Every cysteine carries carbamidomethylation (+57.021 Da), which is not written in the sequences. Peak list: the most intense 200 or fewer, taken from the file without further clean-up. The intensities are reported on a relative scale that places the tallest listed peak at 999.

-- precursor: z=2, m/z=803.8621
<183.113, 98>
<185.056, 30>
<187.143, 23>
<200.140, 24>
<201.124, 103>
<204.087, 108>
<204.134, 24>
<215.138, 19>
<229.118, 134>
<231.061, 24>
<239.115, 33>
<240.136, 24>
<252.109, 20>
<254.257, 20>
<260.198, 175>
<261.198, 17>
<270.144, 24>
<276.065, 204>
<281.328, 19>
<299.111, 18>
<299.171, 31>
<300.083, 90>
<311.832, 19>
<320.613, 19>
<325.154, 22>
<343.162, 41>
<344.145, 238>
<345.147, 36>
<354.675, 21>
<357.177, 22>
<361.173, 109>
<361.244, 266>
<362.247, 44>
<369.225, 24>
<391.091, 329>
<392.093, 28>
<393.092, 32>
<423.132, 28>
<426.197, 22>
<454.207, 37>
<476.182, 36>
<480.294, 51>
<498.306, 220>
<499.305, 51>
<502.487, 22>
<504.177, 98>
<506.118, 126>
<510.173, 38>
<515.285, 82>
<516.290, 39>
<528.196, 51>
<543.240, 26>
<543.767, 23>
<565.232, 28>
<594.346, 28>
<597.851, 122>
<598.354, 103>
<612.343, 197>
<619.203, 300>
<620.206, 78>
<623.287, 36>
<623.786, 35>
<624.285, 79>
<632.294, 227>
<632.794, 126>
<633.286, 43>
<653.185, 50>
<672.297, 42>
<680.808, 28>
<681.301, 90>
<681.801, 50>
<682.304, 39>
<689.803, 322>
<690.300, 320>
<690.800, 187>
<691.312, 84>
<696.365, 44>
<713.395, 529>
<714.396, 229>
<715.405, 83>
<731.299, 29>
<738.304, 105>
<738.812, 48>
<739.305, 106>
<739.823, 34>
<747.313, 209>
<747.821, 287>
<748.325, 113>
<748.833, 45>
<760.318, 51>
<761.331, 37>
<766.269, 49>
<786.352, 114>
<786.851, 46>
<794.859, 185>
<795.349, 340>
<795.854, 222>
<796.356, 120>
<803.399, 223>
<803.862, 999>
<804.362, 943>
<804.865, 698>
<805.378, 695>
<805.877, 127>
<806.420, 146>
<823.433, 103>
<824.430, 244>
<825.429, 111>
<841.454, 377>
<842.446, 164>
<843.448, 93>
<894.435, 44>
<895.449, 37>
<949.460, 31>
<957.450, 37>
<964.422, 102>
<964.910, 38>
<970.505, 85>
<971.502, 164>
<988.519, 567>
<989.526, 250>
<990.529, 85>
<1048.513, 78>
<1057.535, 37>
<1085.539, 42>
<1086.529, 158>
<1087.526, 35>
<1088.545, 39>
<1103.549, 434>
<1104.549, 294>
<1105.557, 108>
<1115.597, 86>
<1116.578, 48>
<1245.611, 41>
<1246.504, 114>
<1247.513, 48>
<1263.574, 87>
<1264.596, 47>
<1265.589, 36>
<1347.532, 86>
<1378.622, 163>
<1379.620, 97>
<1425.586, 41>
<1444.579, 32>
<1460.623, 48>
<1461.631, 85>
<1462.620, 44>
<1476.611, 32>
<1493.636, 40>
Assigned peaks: 260.198 y2; 361.244 y3; 498.306 y4; 612.343 y5; 713.395 y6; 841.454 y7; 988.519 y8; 1103.549 y9; 1263.574 y10; 632.294 y10^2+; 1378.622 y11; 689.803 y11^2+; 1493.636 y12; 747.313 y12^2+; 229.118 b2; 344.145 b3; 504.177 b4; 619.203 b5; 766.269 b6; 1347.532 b11; 1460.623 b12; 480.294 y4-H2O; 594.346 y5-H2O; 696.365 y6-NH3; 823.433 y7-H2O; 824.430 y7-NH3; 970.505 y8-H2O; 971.502 y8-NH3; 1085.539 y9-H2O; 1086.529 y9-NH3; 543.767 y9-NH3^2+; 623.287 y10-H2O^2+; 680.808 y11-H2O^2+; 681.301 y11-NH3^2+; 1476.611 y12-NH3; 738.304 y12-H2O^2+; 201.124 a2; 476.182 a4; 794.859 parent-H2O^2+; 795.349 parent-NH3^2+; 803.862 parent^2+; 187.143 internal-TL-CO; 215.138 internal-TL; 231.061 internal-DD; 239.115 internal-HT; 252.109 internal-NH; 276.065 internal-DC; 391.091 internal-DDC; 423.132 internal-CDF; 454.207 internal-TNHT; 506.118 internal-DDCD; 345.147 b3 13C; 362.247 y3 13C; 392.093 internal-DDC 13C; 499.305 y4 13C; 620.206 b5 13C; 623.786 y10-H2O^2+ 13C; 632.794 y10^2+ 13C; 681.801 y11-NH3^2+ 13C; 682.304 y11-NH3^2+ 13C2; 690.300 y11^2+ 13C; 690.800 y11^2+ 13C2; 714.396 y6 13C; 715.405 y6 13C2; 738.812 y12-H2O^2+ 13C; 747.821 y12^2+ 13C; 748.325 y12^2+ 13C2; 748.833 y12^2+ 13C3; 795.854 parent-NH3^2+ 13C; 796.356 parent-NH3^2+ 13C2; 804.362 parent^2+ 13C; 804.865 parent^2+ 13C2; 825.429 y7-NH3 13C; 989.526 y8 13C; 990.529 y8 13C2; 1087.526 y9-NH3 13C; 1104.549 y9 13C; 1105.557 y9 13C2; 1379.620 y11 13C
Candidates, best first:
1. LDDCDFQTNHTLK (near certain)
Formula: C67H103N19O25S
Monoisotopic mass: 1605.7093 Da
Mass error: +0.2 ppm
Intensity explained: 74%
Protein match: Cystatin-F (CST7, O76096)
Location: 107-119
Species: Homo sapiens
Order not shown by the fragments: none

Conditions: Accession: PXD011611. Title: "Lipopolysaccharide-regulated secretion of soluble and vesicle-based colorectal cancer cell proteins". Species sampled: Homo sapiens. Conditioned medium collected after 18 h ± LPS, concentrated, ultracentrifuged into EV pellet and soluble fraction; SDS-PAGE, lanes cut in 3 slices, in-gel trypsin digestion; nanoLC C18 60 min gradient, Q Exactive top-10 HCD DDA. Recorded for this sample: health: colorectal cancer. Proteins were digested with trypsin. Fragmentation was carried out by HCD, with Q Exactive as the instrument.